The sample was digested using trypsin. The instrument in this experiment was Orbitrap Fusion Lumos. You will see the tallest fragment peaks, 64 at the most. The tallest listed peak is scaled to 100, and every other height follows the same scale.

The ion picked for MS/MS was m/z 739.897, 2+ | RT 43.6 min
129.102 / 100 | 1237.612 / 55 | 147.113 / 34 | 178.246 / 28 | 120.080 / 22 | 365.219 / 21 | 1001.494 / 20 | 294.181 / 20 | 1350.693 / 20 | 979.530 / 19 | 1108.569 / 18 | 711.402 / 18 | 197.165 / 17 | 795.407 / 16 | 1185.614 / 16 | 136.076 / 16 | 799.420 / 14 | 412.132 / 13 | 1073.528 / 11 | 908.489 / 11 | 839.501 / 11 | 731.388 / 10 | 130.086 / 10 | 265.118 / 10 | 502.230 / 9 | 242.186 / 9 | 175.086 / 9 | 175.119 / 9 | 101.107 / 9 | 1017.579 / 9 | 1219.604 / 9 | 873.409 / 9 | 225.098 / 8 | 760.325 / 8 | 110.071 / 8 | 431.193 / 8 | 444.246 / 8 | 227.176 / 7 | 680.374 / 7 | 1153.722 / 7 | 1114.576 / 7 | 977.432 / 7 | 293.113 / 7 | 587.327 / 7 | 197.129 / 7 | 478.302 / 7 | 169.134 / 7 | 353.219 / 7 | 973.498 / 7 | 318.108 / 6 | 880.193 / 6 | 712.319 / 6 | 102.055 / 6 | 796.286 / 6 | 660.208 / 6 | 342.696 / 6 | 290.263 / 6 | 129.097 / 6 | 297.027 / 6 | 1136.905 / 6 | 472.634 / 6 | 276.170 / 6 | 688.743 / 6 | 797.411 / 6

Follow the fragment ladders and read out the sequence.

The uncharged mass of the precursor at m/z 739.897 (2+) is 1477.779 Da.

y series, C-terminal end first, starting from the mass of water plus a proton (19.018):
y1 147.113: +128.095 = K
y2 294.181: +147.068 = F
y3 365.219: +71.038 = A
y4 478.302: +113.083 = L/I
y? 680.374: +202.072 = a gap that fits A + M, or D + S (order open)
y? 795.407: +115.033 = D
y? 908.489: +113.082 = L/I
y? 979.530: +71.041 = A
y? 1108.569: +129.039 = E
y? 1237.612: +129.043 = E
y? 1350.693: +113.081 = L/I
From the final y ion to the full peptide (MH+): 128.09 = K

Beginning at a proton (1.007), read the b ions from the N-terminus:
b2 242.186: +241.179 = a gap that fits K + L/I (order open)
b? 799.420: +557.234 = a gap of unknown composition
b? 1001.494: +202.074 = a gap that fits A + M, or D + S (order open)
b? 1114.576: +113.082 = L/I
b? 1185.614: +71.038 = A
From the final b ion to the full peptide (MH+, water subtracted): 275.16 = a gap that fits F + K (order open)

What the steps support is KLEEALD<202.074>LAFK; they leave the rest open. Any L could be I.

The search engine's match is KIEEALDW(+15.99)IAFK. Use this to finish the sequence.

202.074 = W(+15.99) (calculated 202.074)
Calculated mass 1477.782 Da; observed 1477.779 Da.

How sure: probable, 90%
Marked peaks: 147.113 [y1], 294.181 [y2], 365.219 [y3], 478.302 [y4], 680.374 [y5], 795.407 [y6], 908.489 [y7], 979.530 [y8], 1108.569 [y9], 1237.612 [y10], 1350.693 [y11], 242.186 [b2], 342.696 [b6^2], 799.420 [b7], 1001.494 [b8], 1114.576 [b9], 1185.614 [b10], 129.102 [y1-H2O], 130.086 [y1-NH3], 276.170 [y2-H2O], 1219.604 [y10-H2O], 353.219 [b3-H2O], 101.107 [a1], 973.498 [a8], 731.388 [parent-NH3^2], 318.108 [int. DW(+15.99)], 431.193 [int. LDW(+15.99)], 502.230 [int. ALDW(+15.99)], 102.055 [imm E], 120.080 [imm F]